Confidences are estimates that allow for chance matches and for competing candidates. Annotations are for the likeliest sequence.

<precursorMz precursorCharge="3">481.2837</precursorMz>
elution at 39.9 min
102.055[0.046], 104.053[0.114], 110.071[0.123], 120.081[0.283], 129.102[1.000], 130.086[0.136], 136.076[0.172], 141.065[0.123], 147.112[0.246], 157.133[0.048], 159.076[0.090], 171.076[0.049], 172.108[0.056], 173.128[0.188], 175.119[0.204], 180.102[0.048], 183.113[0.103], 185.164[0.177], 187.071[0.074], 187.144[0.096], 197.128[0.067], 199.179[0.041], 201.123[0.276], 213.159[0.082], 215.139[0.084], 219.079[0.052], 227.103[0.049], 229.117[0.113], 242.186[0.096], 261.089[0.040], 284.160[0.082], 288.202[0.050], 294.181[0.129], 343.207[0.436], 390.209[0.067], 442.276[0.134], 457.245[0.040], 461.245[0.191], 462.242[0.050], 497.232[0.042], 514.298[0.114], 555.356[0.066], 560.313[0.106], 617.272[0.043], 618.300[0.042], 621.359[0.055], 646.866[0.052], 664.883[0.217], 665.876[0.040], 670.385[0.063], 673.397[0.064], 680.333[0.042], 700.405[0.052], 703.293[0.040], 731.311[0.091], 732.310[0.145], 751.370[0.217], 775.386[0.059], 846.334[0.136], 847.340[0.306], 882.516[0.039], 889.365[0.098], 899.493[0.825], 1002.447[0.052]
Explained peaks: 102.055 -> E immonium, 173.128 -> a2+, 175.119 -> y1+, 183.113 -> b2-H2O+, 201.123 -> b2+, 284.160 -> b3-H2O+, 390.209 -> y3+, 461.245 -> y4+, 514.298 -> y9++, 560.313 -> y5+, 621.359 -> y11++, 664.883 -> y12++, 673.397 -> y6+, 899.493 -> y8+
Ranking: {"ISTLKPELVANTR": 0.99}
Mods: none
Elemental formula: C63H112N18O20
Calculated mass: 1440.8300 Da
Share of listed intensity explained: 30%
Cleavages seen: 9 of 12
Precursor neutral mass: 1440.829 Da
Stretches of unproven order: T3-L4, P6-E7, N11-T12
Probably mixed in: WKGTDDADLVPAR [z=3] - 343.207 -> y3+, 442.276 -> y4+, 555.356 -> y5+, 670.385 -> y6+, 889.365 -> b8+, 1002.447 -> b9+

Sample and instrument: Species: Nasonia vitripennis. The protease used was trypsin. The instrument was Q Exactive HF.